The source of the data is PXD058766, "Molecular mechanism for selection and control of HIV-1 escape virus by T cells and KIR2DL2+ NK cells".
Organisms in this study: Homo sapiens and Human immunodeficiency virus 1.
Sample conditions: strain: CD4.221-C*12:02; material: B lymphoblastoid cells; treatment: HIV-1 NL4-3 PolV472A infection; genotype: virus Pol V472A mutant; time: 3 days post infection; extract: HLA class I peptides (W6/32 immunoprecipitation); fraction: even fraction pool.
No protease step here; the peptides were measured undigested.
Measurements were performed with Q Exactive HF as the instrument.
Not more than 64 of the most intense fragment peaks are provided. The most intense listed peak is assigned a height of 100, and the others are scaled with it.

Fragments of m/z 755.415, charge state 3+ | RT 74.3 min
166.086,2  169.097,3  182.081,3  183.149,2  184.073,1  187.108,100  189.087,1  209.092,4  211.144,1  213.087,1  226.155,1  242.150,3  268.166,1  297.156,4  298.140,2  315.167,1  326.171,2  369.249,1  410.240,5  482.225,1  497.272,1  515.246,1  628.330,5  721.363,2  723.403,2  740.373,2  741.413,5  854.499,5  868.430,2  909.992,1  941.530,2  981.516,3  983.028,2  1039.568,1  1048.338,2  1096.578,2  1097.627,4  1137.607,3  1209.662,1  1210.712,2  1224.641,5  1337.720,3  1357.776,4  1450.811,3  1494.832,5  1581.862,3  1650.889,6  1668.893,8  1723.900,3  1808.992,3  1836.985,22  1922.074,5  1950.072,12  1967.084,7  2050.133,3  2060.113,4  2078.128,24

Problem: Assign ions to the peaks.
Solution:
- y2 +PA, 187.108
- y3 +Q, 315.167
- b2 +LP, 211.144
- b3 +D, 326.171
- b6 +SSK, 628.330
- b7 +L, 741.413
- b8 +L, 854.499
- b9 +S, 941.530
- b11 +GV, 1097.627
- b12 +L, 1210.712
- b13 +F, 1357.776
- b14 +H, 1494.832
- b15 +S, 1581.862
- b16 +S, 1668.893
- b18 +PA, 1836.985
- b19 +L, 1950.072
- b20 +Q, 2078.128
- b20^2, 1039.568
- y2-H2O, 169.097
- y3-H2O, 297.156
- y3-NH3, 298.140
- y4-H2O, 410.240
- b5-H2O, 482.225
- b7-H2O, 723.403
- b10-NH3, 981.516
- b16-H2O, 1650.889
- b18-H2O^2, 909.992
- b20-H2O, 2060.113
- a2, 183.149
- a18, 1808.992
- a19, 1922.074
- a20, 2050.133
- PD internal, 213.087
- LQ internal, 242.150
- PDSSK internal, 515.246

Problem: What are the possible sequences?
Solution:
1) LPDSSKLLSGVLFHSSPALQPA: 99%

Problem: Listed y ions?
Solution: y2 and y3.

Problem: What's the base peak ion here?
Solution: The ion observed at m/z 187.108 is y2. It represents the last 2 residues (PA), charge 1+.

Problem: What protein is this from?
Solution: Mannosyl-oligosaccharide 1,2-alpha-mannosidase IA (MAN1A1, P33908, Homo sapiens), residues 62 to 83.

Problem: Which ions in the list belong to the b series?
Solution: b2, b3, b6, b7, b8, b9, b11, b12, b13, b14, b15, b16, b18, b19 and b20.